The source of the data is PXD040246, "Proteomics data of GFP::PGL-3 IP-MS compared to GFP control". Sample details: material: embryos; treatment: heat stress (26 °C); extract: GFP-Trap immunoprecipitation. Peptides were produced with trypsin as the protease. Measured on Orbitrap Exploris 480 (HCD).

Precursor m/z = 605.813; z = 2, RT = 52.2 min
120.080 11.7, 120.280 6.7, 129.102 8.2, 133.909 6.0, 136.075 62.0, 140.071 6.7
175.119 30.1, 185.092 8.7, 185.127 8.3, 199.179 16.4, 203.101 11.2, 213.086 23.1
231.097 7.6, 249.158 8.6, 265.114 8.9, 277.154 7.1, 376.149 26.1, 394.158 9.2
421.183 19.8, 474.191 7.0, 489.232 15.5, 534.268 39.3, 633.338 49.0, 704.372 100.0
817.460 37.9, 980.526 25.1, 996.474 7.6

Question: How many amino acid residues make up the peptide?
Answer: Residue count: 10.

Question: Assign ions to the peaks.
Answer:
175.119 y(1)
421.183 y(3)
534.268 y(4)
633.338 y(5)
704.372 y(6)
817.460 y(7)
980.526 y(8)
231.097 b(2)
394.158 b(3)
213.086 b(2)-H2O
376.149 b(3)-H2O
489.232 b(4)-H2O
203.101 a(2)
185.127 int LA
249.158 int YL-CO
277.154 int YL
136.075 imm(Y)

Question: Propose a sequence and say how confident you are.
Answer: ETYLAVLMDR 99%

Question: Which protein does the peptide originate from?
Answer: Succinate--CoA ligase [GDP-forming] subunit beta, mitochondrial (sucg-1, P53589), residues 135 to 144.

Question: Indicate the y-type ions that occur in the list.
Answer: y1, y3, y4, y5, y6, y7 and y8.